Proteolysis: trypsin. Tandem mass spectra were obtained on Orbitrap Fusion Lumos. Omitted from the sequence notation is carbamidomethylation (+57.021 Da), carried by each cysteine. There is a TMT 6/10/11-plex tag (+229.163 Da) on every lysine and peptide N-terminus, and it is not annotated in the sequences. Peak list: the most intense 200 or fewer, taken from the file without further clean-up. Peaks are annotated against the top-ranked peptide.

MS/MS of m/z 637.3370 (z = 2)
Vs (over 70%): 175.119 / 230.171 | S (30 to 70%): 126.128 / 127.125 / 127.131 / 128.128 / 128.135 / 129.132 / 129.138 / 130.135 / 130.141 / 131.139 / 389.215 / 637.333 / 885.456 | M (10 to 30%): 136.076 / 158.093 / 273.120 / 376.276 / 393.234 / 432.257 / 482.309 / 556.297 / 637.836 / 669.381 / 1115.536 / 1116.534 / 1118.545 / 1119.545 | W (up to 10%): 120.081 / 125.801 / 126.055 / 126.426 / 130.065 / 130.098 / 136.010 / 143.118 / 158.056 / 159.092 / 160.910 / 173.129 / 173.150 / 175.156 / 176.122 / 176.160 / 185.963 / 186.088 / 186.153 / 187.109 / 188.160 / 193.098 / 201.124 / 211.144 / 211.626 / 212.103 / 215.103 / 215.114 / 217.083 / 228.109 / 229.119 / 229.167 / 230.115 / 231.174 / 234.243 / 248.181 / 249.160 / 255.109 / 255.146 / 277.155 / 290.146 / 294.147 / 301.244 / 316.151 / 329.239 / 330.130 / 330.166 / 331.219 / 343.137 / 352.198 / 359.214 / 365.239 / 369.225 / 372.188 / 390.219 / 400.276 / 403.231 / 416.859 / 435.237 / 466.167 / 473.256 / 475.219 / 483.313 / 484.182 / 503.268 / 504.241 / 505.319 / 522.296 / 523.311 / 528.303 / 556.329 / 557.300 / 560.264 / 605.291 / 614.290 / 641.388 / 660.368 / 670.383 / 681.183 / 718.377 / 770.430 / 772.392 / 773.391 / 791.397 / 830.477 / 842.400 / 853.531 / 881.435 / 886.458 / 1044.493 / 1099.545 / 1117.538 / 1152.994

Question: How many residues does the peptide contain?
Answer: Residue count: 8.

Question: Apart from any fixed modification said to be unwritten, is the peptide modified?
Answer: Modifications to report: none.

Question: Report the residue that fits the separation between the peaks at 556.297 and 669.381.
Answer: Spacing 113.084 -> leucine or isoleucine (L/I), residue mass 113.084.

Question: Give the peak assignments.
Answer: [(175.12, "y1"), (290.15, "y2"), (389.22, "y3"), (504.24, "y4"), (605.29, "y5"), (718.38, "y6"), (881.44, "y7"), (393.23, "b1"), (556.30, "b2"), (669.38, "b3"), (770.43, "b4"), (885.46, "b5"), (1099.55, "b7"), (158.09, "y1-NH3"), (273.12, "y2-NH3"), (372.19, "y3-NH3"), (294.15, "y5-H2O 2+"), (365.24, "a1"), (528.30, "a2"), (641.39, "a3"), (637.33, "precursor 2+"), (187.11, "int(DV-CO)"), (215.10, "int(DV)"), (217.08, "int(TD)"), (249.16, "int(YL-CO)"), (277.16, "int(YL)"), (316.15, "int(TDV)"), (330.13, "int(DVD)"), (330.17, "int(LTD)"), (136.08, "imm(Y)"), (230.17, "intact tag"), (126.13, "reporter"), (127.13, "reporter"), (127.13, "reporter"), (128.13, "reporter"), (128.14, "reporter"), (129.13, "reporter"), (129.14, "reporter"), (130.14, "reporter"), (130.14, "reporter"), (131.14, "reporter"), (176.12, "y1 13C"), (231.17, "intact tag 13C"), (390.22, "y3 13C"), (557.30, "b2 13C"), (637.84, "precursor 2+ 13C"), (670.38, "b3 13C"), (886.46, "b5 13C")]

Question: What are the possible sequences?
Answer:
#1 YYLTDVDR: almost certain

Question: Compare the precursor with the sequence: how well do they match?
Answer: From the calculated m/z, 637.3349, an error of +3.2 ppm follows.

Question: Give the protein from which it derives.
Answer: Guanine nucleotide-binding protein subunit alpha-11 (Gna11, P21278), residues 159 to 166.